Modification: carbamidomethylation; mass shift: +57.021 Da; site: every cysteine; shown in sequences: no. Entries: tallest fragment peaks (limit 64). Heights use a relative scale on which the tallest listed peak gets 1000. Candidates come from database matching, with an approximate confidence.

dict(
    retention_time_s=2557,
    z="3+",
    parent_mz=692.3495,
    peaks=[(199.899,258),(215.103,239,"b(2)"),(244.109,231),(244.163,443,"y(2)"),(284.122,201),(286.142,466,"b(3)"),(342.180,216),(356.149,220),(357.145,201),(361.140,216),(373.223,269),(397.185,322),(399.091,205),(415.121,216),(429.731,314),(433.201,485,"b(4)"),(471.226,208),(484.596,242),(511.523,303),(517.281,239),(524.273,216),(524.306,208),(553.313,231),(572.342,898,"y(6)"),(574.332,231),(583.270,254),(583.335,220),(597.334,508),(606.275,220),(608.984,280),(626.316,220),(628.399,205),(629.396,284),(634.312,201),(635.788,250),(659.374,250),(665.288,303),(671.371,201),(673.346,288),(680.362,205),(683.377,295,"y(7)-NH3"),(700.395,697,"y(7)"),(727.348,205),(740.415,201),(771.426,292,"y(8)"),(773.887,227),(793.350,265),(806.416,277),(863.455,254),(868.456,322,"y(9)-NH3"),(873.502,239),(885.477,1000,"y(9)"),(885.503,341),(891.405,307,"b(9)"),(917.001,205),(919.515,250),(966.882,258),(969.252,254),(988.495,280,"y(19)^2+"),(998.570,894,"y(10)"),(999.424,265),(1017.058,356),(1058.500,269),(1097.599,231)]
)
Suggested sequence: VDAFVACAGWLNAQGLSAPK (prob. 0.99)
Modifications: only the fixed ones | Chemical formula: C93H143N25O27S | Calculated mass: 2074.0306 Da | Precursor error: -1.9 ppm | Bond coverage: 11 of 19 | From protein: N-acetylmuramate/N-acetylglucosamine kinase (amgK, Q9A2M2) | Residues: 86-105 | Measured neutral mass: 2074.027 Da | Order taken from the database: V5-G9, G15-A18, P19-K20

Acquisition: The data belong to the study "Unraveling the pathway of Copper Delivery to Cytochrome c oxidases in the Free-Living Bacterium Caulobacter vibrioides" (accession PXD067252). The sample was sourced from Caulobacter vibrioides NA1000. Recorded for this sample: strain: NA1000; material: whole cells. Protease used: trypsin. Instrument: timsTOF Pro.